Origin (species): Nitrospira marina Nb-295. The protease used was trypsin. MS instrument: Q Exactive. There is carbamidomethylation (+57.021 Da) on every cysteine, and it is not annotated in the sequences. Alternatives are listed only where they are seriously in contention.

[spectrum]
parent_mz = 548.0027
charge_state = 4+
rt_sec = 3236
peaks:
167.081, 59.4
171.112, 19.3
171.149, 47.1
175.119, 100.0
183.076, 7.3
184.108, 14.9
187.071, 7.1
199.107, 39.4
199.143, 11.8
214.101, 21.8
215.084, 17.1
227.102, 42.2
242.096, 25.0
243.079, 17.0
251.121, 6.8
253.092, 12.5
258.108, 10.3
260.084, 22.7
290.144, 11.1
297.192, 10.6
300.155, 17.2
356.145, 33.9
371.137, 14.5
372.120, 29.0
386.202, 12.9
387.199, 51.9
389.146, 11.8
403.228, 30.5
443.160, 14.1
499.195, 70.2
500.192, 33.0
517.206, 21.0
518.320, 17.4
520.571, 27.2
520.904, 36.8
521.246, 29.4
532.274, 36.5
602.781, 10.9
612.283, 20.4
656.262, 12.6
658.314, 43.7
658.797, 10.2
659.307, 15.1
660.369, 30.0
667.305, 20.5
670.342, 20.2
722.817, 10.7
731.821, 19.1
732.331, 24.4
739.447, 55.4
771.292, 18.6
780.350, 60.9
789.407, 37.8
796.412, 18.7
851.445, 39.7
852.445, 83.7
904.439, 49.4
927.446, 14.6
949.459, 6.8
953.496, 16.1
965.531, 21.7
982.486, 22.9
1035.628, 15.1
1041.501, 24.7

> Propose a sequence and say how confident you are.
{"QMEAGLPEEYHDEKELDR": "near certain"}

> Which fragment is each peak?
175.119,y1
290.144,y2
403.228,y3
532.274,y4
660.369,y5
789.407,y6
904.439,y7
1041.501,y8
521.246,y8++
602.781,y9++
667.305,y10++
731.821,y11++
780.350,y12++
520.571,y12+++
389.146,b3
517.206,b5
386.202,y3-NH3
658.797,y10-NH3++
722.817,y11-H2O++
242.096,b2-H2O
243.079,b2-NH3
371.137,b3-H2O
372.120,b3-NH3
443.160,b4-NH3
499.195,b5-H2O
612.283,b6-H2O
171.112,int. GL
199.107,int. PE-CO
227.102,int. PE
253.092,int. HD
258.108,int. EAG
356.145,int. PEE
656.262,int. PEEYH
771.292,int. PEEYHD
520.904,y12+++ iso1

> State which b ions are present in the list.
b3 and b5.

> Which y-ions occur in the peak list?
y1, y2, y3, y4, y5, y6, y7, y8, y9, y10, y11 and y12.

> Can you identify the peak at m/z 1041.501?
The annotation at m/z 1041.501 is y8, which stands for the last 8 residues (HDEKELDR), charge 1+.